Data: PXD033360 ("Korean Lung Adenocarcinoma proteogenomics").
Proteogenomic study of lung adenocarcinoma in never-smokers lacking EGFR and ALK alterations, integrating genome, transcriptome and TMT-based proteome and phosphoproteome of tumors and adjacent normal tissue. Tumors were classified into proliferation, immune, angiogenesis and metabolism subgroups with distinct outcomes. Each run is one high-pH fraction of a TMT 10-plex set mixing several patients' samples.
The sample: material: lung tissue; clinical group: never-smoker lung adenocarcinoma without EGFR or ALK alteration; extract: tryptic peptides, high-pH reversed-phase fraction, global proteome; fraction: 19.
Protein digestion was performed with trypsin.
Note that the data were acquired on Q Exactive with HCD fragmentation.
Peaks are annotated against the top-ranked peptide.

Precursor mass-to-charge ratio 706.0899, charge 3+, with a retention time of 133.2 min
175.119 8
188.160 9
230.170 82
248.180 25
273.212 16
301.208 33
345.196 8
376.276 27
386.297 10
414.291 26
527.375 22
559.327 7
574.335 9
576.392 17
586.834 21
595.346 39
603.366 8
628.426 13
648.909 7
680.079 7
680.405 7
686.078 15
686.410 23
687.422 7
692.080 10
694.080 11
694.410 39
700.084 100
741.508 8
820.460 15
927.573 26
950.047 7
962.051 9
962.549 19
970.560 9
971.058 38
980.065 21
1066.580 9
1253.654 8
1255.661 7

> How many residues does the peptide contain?
Number of residues: 15.

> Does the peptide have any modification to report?
Yep: a TMT 6/10/11-plex tag on the N-terminus and a TMT 6/10/11-plex tag on K15.

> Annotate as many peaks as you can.
y1 (376.276), y3 (576.392), y5 (820.460), y8++ (595.346), b1 (301.208), b2 (414.291), b3 (527.375), b4 (628.426), b5 (741.508), b7 (927.573), y4-H2O (687.422), y8-NH3++ (586.834), a1 (273.212), a2 (386.297), prec-H2O+++ (700.084), cleaved tag (230.170)

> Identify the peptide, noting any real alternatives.
(+229.16)-ALLTLADGRRDESLK(+229.16)
Match confidence: 0.99
Other contenders: none found